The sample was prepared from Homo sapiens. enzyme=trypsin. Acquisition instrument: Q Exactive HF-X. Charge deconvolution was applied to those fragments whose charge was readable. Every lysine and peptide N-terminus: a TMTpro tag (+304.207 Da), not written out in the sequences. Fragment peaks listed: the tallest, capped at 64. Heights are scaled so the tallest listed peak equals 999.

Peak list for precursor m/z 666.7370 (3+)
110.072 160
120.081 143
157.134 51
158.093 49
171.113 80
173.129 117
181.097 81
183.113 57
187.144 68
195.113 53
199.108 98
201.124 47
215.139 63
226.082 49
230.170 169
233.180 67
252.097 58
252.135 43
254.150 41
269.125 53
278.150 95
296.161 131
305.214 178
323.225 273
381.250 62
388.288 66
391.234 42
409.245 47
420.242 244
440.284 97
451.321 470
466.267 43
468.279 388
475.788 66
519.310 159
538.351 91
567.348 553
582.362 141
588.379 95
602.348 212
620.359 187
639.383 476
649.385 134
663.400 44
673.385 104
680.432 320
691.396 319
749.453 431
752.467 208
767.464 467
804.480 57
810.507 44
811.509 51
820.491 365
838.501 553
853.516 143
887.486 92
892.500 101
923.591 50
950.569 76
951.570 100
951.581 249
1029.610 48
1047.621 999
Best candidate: YVISAIPPTLGMK
Estimated confidence: 0.99
Modified residues: only the fixed ones
Chemical formula: C81[13C]14H158N16[15N]4O23S
Precursor error: +0.6 ppm
Bond coverage: 12 of 12
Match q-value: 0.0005
Organism: Homo sapiens
Stretches of unproven order: none
Assignments:
y7+	1047.62
b2+	567.35
b5+	838.50
y3+	639.38
y1+	451.32
b4+	767.46
b4-H2O+	749.45
b1+	468.28
b5-H2O+	820.49
b3+	680.43
b6+	951.58
y4+	752.47
intact tag	305.21
y5+	853.52
y2+	582.36
PPT internal	296.16
IS-CO internal	173.13
PT internal	199.11
a1+	440.28
PPT-H2O internal	278.15
PT-H2O internal	181.10
LG internal	171.11
y6+	950.57
TL-CO internal	187.14
y6++	475.79
TL internal	215.14
IS-H2O internal	183.11
PP internal	195.11
a6+	923.59
y7-H2O+	1029.61
IPPT internal	409.25
IS internal	201.12
a5+	810.51
PPTLG internal	466.27